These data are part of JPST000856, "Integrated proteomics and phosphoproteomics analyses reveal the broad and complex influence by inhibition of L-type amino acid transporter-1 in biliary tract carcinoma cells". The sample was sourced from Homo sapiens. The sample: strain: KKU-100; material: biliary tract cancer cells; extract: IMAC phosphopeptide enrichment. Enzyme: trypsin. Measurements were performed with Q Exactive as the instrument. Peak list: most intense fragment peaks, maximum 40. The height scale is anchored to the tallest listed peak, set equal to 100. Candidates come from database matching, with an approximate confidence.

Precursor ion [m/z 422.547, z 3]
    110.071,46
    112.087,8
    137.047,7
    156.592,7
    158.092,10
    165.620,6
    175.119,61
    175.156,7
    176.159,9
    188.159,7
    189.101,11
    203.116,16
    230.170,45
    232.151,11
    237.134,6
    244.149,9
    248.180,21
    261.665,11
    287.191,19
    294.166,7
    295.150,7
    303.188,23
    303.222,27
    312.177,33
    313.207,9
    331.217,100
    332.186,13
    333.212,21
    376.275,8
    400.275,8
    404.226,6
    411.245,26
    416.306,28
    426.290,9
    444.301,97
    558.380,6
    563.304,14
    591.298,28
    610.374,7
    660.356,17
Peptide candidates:
1. (tmt)-TLPS(ph)M(ox)VHR - confident
Modified residues: a TMT 6/10/11-plex tag on the N-terminus, phosphorylation on S4 and oxidation on M5 | Molecular formula: C48[13C]4H90N14[15N]O17PS | Calculated mass: 1264.6202 Da | Bond coverage: 5 of 7 | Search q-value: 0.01 | Source protein: ADP-ribosylation factor GTPase-activating protein 1 (ARFGAP1, Q8N6T3) | Taxon: Homo sapiens
Interpreted peaks: {"immonium H": 110.071, "immonium R-NH3": 112.087, "y2^2+": 156.592, "y1-NH3": 158.092, "y1": 175.119, "whole tag": 230.170, "int VH": 237.134, "y2-H2O": 294.166, "y2-NH3": 295.150, "a1": 303.222, "y2": 312.177, "b1": 331.217, "y3": 411.245, "a2": 416.306, "b2-H2O": 426.290, "b2": 444.301, "b4-H3PO4": 610.374}